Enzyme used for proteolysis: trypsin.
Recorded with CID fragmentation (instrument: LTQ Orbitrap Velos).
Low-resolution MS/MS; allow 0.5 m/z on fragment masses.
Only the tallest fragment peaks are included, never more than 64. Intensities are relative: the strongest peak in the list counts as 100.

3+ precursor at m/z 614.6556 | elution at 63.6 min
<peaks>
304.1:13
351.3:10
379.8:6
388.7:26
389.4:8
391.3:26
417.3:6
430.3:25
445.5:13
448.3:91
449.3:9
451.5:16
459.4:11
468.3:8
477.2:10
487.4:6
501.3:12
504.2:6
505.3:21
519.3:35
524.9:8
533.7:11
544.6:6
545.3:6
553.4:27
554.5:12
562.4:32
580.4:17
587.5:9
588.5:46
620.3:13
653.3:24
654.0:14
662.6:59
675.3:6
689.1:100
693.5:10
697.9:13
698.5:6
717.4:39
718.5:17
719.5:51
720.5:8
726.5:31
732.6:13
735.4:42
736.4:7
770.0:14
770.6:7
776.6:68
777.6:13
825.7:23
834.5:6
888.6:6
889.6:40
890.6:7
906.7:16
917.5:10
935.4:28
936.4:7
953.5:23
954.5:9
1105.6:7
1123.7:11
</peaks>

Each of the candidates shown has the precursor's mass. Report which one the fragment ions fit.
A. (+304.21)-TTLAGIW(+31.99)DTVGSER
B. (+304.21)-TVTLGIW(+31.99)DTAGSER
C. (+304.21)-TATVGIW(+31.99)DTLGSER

Option B, (+304.21)-TVTLGIW(+31.99)DTAGSER. The matched b and y ions number 5 for A, 16 for B and 9 for C.

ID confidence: high, 90%
Peak labels: {"y_2": 304.1, "y_3": 391.3, "y_4": 448.3, "y_5": 519.3, "y_6": 620.3, "y_7": 735.4, "y_8": 953.5, "y_8++": 477.2, "y_9++": 533.7, "y_10": 1123.7, "y_10++": 562.4, "b_2": 505.3, "b_4": 719.5, "b_5": 776.6, "b_6": 889.6, "b_9++": 662.6, "b_10++": 697.9, "b_11++": 726.5, "b_12++": 770.0, "b_13++": 834.5, "y_4-H2O": 430.3, "y_5-H2O": 501.3, "y_8-H2O": 935.4, "y_8-H2O++": 468.3, "y_9-H2O++": 524.9, "y_10-H2O": 1105.6, "y_10-H2O++": 553.4, "b_2-H2O": 487.4, "b_3-H2O": 588.5, "b_7-H2O++": 545.3, "b_10-H2O++": 689.1, "b_11-H2O++": 717.4, "b_13-H2O++": 825.7, "y_4 isotope": 449.3, "b_4 isotope": 720.5, "y_7 isotope": 736.4, "b_5 isotope": 777.6, "b_6 isotope": 890.6, "y_8 isotope": 954.5}